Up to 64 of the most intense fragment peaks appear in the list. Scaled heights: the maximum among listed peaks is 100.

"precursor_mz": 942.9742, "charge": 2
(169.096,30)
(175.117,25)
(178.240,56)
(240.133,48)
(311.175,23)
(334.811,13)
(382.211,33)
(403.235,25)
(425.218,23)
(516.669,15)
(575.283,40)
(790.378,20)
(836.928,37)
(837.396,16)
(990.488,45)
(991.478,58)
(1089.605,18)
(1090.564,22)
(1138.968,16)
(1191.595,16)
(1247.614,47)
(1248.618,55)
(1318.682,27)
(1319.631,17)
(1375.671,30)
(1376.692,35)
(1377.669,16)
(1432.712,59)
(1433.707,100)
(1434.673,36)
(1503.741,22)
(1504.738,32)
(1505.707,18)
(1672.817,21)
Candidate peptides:
1. AAAPAAGGAGTVSLTNGDLDR, 99%
PTMs: none | Formula: C77H129N25O30 | Matched intensity: 60% | Source protein: Uncharacterized protein (I4F81_003711, A0ACC3BUI7) | Residues: 48-68 | Observed mass: 1883.934 Da
Peak identities:
y(1) 175.117
y(3) 403.235
y(5) 575.283
y(7) 790.378
y(9) 990.488
y(12) 1247.614
y(13) 1318.682
y(14) 1375.671
y(15) 1432.712
y(16) 1503.741
b(4) 311.175
b(5) 382.211
internal-AAP 240.133
internal-PAAGGA 425.218
y(12) M+1 1248.618
y(15) M+1 1433.707
y(16) M+1 1504.738

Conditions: organism=Pyropia haitanensis. Conditions of this sample: material: thalli; treatment: hydrated (control). Digestion was done with trypsin. The measurements used Orbitrap Fusion Lumos as the mass spectrometer and HCD for fragmentation.